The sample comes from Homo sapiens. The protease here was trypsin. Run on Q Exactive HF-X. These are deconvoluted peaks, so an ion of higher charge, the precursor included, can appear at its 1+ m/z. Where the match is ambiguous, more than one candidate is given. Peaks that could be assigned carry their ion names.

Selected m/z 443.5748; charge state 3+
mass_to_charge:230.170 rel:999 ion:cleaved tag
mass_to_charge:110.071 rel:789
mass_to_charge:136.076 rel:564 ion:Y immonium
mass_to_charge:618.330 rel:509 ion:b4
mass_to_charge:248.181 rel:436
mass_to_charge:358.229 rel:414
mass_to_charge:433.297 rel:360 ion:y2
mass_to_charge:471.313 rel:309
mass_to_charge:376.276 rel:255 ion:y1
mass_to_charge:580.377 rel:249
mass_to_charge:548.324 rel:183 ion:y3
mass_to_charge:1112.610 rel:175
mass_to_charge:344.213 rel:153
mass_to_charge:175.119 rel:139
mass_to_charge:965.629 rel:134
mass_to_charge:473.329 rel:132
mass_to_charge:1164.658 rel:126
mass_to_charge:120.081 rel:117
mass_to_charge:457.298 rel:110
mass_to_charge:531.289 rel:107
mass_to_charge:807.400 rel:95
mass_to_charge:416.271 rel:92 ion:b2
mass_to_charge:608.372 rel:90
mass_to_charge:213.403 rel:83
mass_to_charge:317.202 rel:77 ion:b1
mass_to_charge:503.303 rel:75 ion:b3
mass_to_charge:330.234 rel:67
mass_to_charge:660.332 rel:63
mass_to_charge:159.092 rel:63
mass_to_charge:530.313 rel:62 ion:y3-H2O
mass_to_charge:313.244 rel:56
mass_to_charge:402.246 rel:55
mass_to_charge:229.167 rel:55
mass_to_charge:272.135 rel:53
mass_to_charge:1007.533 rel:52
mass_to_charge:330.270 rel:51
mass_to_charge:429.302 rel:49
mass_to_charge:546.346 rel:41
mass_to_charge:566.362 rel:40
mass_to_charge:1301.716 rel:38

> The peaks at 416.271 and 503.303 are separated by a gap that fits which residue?
The spacing of 87.032 matches serine (S), whose residue mass is 87.032.

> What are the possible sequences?
(tmt)-SVSDYDGK(tmt)
Confidence: near certain

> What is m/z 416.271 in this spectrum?
The peak at m/z 416.271 belongs to b2, i.e. the first 2 residues (SV), charge 1+.

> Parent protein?
Protein disulfide-isomerase (P4HB, P07237), residues 264 to 271.